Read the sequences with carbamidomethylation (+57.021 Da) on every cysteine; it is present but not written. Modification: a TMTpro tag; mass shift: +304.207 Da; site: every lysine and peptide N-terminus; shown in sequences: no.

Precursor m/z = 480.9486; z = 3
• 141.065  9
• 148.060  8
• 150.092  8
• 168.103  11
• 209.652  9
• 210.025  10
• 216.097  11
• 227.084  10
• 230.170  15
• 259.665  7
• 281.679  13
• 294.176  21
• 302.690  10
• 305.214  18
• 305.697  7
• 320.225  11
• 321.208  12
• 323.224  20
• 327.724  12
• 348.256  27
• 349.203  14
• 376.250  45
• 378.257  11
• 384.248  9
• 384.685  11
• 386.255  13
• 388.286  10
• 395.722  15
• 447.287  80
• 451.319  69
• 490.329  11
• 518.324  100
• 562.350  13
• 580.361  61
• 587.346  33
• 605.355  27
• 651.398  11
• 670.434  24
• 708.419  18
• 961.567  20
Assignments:
216.097 → int. SQ
281.679 → y(2)-H2O++
305.214 → intact tag
348.256 → a(1)
376.250 → b(1)
447.287 → b(2)
451.319 → y(1)
490.329 → a(3)
518.324 → b(3)
562.350 → y(2)-H2O
580.361 → y(2)
587.346 → b(4)-H2O
605.355 → b(4)
651.398 → y(3)
708.419 → y(4)
Candidate: AAASQGAEK
Confidence: near certain
Chemical formula: C49[13C]14H107N13[15N]4O20
Share of listed intensity explained: 64%
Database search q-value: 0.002
Residues whose order the peaks leave open: none

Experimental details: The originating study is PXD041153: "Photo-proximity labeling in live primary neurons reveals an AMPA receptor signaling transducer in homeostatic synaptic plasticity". The sample was prepared from Rattus norvegicus. Sample conditions: material: primary neurons. The sample was digested using trypsin. The data come from Orbitrap Exploris 480. Charge deconvolution was applied to those fragments whose charge was readable.